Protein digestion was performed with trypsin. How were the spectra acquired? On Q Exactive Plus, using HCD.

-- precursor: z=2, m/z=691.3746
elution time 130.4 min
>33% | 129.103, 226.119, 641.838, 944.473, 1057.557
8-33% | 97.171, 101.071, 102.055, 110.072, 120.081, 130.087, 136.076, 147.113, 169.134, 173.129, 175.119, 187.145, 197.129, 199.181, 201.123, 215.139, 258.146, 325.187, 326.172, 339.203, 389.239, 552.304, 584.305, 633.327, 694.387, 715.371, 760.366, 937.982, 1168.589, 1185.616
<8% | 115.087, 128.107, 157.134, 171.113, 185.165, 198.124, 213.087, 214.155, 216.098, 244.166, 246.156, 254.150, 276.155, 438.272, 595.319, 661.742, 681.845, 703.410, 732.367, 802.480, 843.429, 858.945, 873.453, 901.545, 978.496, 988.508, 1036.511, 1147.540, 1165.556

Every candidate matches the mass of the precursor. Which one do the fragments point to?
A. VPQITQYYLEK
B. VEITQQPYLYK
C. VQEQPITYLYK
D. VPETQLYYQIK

The answer is A. Matched b and y ions stand at 13 for A, 2 for B, 2 for C and 5 for D.

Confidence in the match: very strong, 99%
What each peak is: 641.838: y10++; 944.473: y7+; 129.103: y1-H2O+; 1057.557: y8+; 226.119: int. PQ; 136.076: imm Y; 147.113: y1+; 101.071: imm Q; 197.129: b2+; 1185.616: y9+; 633.327: y10-NH3++; 169.134: a2+; 339.203: int. PQI; 325.187: b3+; 102.055: imm E; 130.087: y1-NH3+; 258.146: y2-H2O+; 215.139: int. IT; 715.371: y5+; 1168.589: y9-NH3+; 552.304: y4+; 187.145: int. IT-CO; 584.305: y9-H2O++; 389.239: y3+; 276.155: y2+; 843.429: y6+; 438.272: b4+; 198.124: int. PQ-CO